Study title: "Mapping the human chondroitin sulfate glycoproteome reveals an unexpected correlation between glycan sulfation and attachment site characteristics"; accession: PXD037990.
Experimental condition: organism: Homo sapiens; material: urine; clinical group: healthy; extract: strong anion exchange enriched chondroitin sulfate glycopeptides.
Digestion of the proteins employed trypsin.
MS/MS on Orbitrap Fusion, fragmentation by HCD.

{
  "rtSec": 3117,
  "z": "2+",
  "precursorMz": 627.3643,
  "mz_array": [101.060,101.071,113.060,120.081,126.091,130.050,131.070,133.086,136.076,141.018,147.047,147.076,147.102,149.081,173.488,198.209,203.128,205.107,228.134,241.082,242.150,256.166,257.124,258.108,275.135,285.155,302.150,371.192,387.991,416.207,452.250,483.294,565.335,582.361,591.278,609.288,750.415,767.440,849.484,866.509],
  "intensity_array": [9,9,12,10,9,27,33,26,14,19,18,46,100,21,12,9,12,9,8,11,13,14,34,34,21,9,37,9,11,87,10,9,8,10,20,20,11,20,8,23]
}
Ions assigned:
147.076: y1 +Q
275.135: y2 +Q
256.166: b3 +VGV
582.361: b6 +VNI
767.440: b8 +GQ
866.509: b9 +V
130.050: y1-NH3
257.124: y2-H2O
258.108: y2-NH3
371.192: y3-NH3
452.250: b5-NH3
565.335: b6-NH3
750.415: b8-NH3
849.484: b9-NH3
285.155: internal-NIG
101.071: imm(Q)
Peptide call: VGVVNIGQVLQQ
ID confidence: near certain, 99%
Modifications: none | Chemical formula: C55H96N16O17 | Share of listed intensity explained: 36% | Cleavages seen: 6 of 11 | Measured neutral mass: 1252.714 Da | Peptide ends: one end was not made by the enzyme | Residues whose order the peaks leave open: V1-V3, V4-I6, G7-Q8